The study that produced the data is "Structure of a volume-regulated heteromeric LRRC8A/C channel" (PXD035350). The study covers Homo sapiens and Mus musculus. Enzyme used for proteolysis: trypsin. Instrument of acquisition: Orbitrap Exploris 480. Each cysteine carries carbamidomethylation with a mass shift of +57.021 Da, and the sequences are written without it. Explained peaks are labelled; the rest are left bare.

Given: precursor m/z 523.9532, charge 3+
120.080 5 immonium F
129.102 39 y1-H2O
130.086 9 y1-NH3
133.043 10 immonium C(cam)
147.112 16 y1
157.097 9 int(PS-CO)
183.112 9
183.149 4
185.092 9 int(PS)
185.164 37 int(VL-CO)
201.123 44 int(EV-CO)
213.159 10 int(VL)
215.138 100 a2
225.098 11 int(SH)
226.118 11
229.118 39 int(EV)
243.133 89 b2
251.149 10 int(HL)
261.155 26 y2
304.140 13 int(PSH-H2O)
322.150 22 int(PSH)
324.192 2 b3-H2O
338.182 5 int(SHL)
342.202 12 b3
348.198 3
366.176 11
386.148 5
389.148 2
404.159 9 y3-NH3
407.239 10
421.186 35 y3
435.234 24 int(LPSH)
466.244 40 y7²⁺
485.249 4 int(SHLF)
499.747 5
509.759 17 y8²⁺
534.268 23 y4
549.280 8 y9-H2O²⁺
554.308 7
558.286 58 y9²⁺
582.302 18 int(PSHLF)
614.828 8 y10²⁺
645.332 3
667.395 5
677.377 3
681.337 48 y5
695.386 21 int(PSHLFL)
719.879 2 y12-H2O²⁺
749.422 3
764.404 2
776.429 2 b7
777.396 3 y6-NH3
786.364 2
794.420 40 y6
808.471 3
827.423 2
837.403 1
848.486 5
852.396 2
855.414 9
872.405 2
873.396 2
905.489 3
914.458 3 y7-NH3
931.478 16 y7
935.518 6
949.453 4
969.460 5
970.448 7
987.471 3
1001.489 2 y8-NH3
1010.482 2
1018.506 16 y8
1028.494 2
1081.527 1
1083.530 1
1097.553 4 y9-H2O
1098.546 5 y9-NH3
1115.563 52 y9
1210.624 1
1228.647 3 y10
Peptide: IEVLPSHLFLCNK - very high, 99%
Elemental formula: C72H116N18O19S; Calculated mass: 1568.8385 Da; Precursor mass error: -0.5 ppm; Share of listed intensity explained: 87%; Stretches of unproven order: I1-E2